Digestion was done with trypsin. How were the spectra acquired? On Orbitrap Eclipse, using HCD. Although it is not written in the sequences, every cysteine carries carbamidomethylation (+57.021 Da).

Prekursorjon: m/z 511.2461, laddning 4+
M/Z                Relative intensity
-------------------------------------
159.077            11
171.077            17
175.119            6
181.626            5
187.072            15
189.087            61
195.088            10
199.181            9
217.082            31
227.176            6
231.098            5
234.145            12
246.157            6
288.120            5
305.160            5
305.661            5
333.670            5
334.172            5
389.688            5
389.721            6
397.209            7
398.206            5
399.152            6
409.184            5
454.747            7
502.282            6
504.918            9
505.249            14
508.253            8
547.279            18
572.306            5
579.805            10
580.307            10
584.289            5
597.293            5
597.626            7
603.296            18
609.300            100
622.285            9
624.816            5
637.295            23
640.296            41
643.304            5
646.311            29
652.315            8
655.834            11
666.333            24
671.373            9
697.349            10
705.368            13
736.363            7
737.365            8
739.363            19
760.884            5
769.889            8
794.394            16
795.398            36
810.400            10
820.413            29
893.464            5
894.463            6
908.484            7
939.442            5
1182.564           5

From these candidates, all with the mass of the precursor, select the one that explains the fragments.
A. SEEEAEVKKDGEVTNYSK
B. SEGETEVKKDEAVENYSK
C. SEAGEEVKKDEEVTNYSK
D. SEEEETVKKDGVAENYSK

Candidate B. Matched b and y ion counts: 5 for A, 14 for B, 6 for C and 8 for D.

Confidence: near certain
Assignments:
* 234.15 = y2
* 397.21 = y3
* 640.30 = y5
* 739.36 = y6
* 810.40 = y7
* 939.44 = y8
* 1182.56 = y10
* 655.83 = y11²⁺
* 705.37 = y12²⁺
* 769.89 = y13²⁺
* 820.41 = y14²⁺
* 547.28 = y14³⁺
* 609.30 = y16³⁺
* 217.08 = b2
* 622.29 = y5-H2O
* 760.88 = y13-H2O²⁺
* 643.30 = b12-H2O²⁺
* 189.09 = a2
* 159.08 = EG-CO internal
* 187.07 = EG internal
* 231.10 = ET internal
* 288.12 = GET internal